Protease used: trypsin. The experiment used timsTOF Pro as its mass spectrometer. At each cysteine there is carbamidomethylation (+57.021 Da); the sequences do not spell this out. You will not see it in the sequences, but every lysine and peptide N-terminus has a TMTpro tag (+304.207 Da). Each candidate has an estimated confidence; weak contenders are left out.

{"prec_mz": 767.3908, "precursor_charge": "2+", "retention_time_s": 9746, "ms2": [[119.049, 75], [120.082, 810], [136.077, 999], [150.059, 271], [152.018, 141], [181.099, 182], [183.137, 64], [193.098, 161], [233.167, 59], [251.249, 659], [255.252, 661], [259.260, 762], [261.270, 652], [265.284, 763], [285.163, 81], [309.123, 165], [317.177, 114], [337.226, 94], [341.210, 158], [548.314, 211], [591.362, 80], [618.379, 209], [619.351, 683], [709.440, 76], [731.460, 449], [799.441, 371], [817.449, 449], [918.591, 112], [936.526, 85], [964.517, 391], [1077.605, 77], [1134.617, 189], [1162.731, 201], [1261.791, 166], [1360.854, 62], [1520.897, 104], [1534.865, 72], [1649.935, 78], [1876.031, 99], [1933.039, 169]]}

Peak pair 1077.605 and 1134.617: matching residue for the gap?
The gap amounts to 57.012; the matching residue is glycine (G) at residue mass 57.021.

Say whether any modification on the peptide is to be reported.
None.

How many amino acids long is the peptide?
Length: 11 residues.

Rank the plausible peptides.
GWAPTFIGYSM, almost certain

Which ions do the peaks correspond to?
| m/z | ion |
|---|---|
| 136.08 | Y immonium |
| 120.08 | F immonium |
| 619.35 | b3+ |
| 817.45 | b5+ |
| 964.52 | b6+ |
| 799.44 | b5-H2O+ |
| 150.06 | y1+ |
| 548.31 | b2+ |
| 1134.62 | b8+ |
| 936.53 | a6+ |
| 591.36 | a3+ |
| 1077.61 | b7+ |

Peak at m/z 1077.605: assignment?
It is b7+ at m/z 1077.605: the first 7 residues (GWAPTFI), charge 1+.

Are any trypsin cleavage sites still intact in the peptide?
Zero missed sites.

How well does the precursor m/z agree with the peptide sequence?
Compared with the calculated m/z (767.3902), the error amounts to +0.8 ppm.